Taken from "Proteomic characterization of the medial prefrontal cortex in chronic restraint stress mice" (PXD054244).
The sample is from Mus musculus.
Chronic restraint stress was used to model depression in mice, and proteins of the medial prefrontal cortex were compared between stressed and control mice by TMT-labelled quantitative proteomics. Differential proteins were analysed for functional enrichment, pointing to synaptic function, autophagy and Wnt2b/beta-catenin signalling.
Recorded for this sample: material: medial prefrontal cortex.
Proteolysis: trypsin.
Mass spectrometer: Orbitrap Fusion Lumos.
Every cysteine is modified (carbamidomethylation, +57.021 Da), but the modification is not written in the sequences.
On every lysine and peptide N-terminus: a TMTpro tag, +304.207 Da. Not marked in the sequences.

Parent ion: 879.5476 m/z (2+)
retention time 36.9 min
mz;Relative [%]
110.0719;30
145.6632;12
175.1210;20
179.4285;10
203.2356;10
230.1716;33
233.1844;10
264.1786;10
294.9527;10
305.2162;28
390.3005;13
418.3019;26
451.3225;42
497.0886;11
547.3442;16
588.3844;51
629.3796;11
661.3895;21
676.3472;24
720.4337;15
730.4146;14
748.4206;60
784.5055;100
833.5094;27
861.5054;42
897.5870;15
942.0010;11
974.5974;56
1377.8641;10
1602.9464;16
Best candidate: LENSIIPVHK
Posterior probability: 99%
PTMs: only the fixed ones
Theoretical neutral mass: 1757.0697 Da
Error: +6.3 ppm
Matched intensity: 70%
Backbone bonds with an ion: 8 of 9
Observed mass: 1757.081 Da
Residues whose order the peaks leave open: P7-V8
Annotation: y1 at 451.3225, y2 at 588.3844, y4 at 784.5055, y5 at 897.5870, b1 at 418.3019, b2 at 547.3442, b3 at 661.3895, b4 at 748.4206, b5 at 861.5054, b6 at 974.5974, b4-H2O at 730.4146, a5 at 833.5094, immonium H at 110.0719, cleaved tag at 305.2162